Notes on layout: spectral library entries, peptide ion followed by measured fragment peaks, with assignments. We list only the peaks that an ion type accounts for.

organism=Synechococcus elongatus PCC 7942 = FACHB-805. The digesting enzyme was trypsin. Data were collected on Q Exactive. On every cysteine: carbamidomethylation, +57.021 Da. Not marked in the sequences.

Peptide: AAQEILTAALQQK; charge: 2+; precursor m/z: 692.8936
[101.071,100%] Imm-Q
[115.087,29%] a_2+
[129.102,35%] y_1-H2O+
[130.086,13%] y_1-NH3+
[143.082,38%] b_2+
[147.113,21%] y_1+
[244.129,20%] TAA internal
[257.160,16%] y_2-H2O+
[258.144,29%] y_2-NH3+
[271.140,44%] b_3+
[275.171,22%] y_2+
[357.213,25%] LTAA internal
[371.193,14%] QEI internal
[385.220,25%] y_3-H2O+
[386.203,34%] y_3-NH3+
[400.182,46%] b_4+
[403.230,17%] y_3+
[516.314,25%] y_4+
[587.350,21%] y_5+
[658.389,26%] y_6+
[759.435,46%] y_7+
[985.600,15%] y_9+
Probability correct: 99%

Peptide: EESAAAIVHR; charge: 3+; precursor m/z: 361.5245
[102.055,43%] a_1+
[110.072,30%] Imm-H
[112.087,6%] Imm-R-NH3
[115.087,31%] AA-CO internal
[131.081,69%] SA-CO internal
[143.081,27%] AA internal
[156.592,6%] y_2++
[157.108,6%] y_1-H2O+
[157.133,23%] AI-CO internal
[158.092,13%] y_1-NH3+
[159.076,59%] SA internal
[175.119,85%] y_1+
[185.128,8%] AI internal
[206.127,7%] y_3++
[214.118,10%] AAA internal
[230.113,35%] SAA internal
[231.097,18%] a_2+
[237.134,7%] VH internal
[241.082,25%] b_2-H2O+
[256.165,6%] AAI internal
[262.669,15%] y_4++
[294.167,5%] y_2-H2O+
[295.151,14%] y_2-NH3+
[298.187,15%] y_5++
[301.151,11%] SAAA internal
[312.178,48%] y_2+
[328.113,8%] b_3-H2O+
[333.706,12%] y_6++
[394.219,5%] y_3-NH3+
[399.150,7%] b_4-H2O+
[411.246,100%] y_3+
[524.330,54%] y_4+
[595.367,44%] y_5+
[666.404,36%] y_6+
Probability correct: 99%

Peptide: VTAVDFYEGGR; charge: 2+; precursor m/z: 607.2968
[102.055,8%] Imm-E
[112.087,6%] Imm-R-NH3
[120.081,40%] Imm-F
[136.076,17%] Imm-Y
[143.118,32%] AV-CO internal
[145.097,19%] TA-CO internal
[155.081,5%] TA-H2O internal
[158.092,14%] y_1-NH3+
[171.113,13%] AV internal
[173.092,25%] TA internal
[173.128,60%] a_2+
[175.119,33%] y_1+
[183.113,100%] b_2-H2O+
[201.123,34%] b_2+
[215.102,7%] VD internal
[215.113,3%] y_2-NH3+
[235.108,7%] DF-CO internal
[254.150,78%] b_3-H2O+
[263.102,7%] DF internal
[272.136,7%] y_3-NH3+
[272.160,18%] b_3+
[286.139,12%] AVD internal
[289.161,34%] y_3+
[293.113,6%] YE internal
[401.177,4%] y_4-NH3+
[418.204,17%] y_4+
[426.164,4%] DFY internal
[581.268,29%] y_5+
[728.335,69%] y_6+
[826.335,4%] y_7-NH3+
[843.362,81%] y_7+
[942.430,37%] y_8+
[1013.467,53%] y_9+
[1114.518,13%] y_10+
Probability correct: 99%